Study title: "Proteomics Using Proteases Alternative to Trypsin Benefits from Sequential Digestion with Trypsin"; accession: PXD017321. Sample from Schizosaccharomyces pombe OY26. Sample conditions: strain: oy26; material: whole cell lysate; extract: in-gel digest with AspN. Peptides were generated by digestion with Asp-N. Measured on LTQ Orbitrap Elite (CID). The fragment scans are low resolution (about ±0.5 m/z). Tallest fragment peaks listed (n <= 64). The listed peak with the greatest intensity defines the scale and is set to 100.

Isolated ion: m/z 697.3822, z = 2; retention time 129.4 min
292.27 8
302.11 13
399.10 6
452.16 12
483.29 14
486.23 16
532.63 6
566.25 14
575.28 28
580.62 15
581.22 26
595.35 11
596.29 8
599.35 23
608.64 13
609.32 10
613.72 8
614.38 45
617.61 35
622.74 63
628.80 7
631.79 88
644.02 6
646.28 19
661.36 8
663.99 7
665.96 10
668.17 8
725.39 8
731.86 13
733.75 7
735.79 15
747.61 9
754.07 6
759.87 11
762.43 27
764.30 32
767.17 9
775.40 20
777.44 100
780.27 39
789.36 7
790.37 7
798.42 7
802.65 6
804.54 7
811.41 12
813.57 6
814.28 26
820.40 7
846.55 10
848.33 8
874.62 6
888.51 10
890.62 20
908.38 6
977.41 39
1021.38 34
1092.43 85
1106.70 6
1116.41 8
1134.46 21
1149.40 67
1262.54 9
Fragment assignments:
* 302.11 = y3 +GLL
* 486.23 = y5 +LA
* 614.38 = y6 +K
* 777.44 = y7 +Y
* 890.62 = y8 +L
* 977.41 = y9 +S
* 1106.70 = y10 +E
* 780.27 = b7
* 908.38 = b8 +K
* 1021.38 = b9 +L
* 1092.43 = b10 +A
* 1149.40 = b11 +G
* 575.28 = b11++
* 1262.54 = b12 +L
* 631.79 = b12++
* 399.10 = b4-H2O
Suggested sequence: DATESLYKLAGLL 99%
PTMs: none
Molecular formula: C63H104N14O21
Mass error: -0.1 ppm
Explained intensity: 49%
Bonds covered: 10 of 12
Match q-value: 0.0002
Protein: Putative uncharacterized oxidoreductase C1773.04 (SPBC1773.04, O94563)
Location: 324-336
Taxon: Schizosaccharomyces pombe
Order not shown by the fragments: D1-T3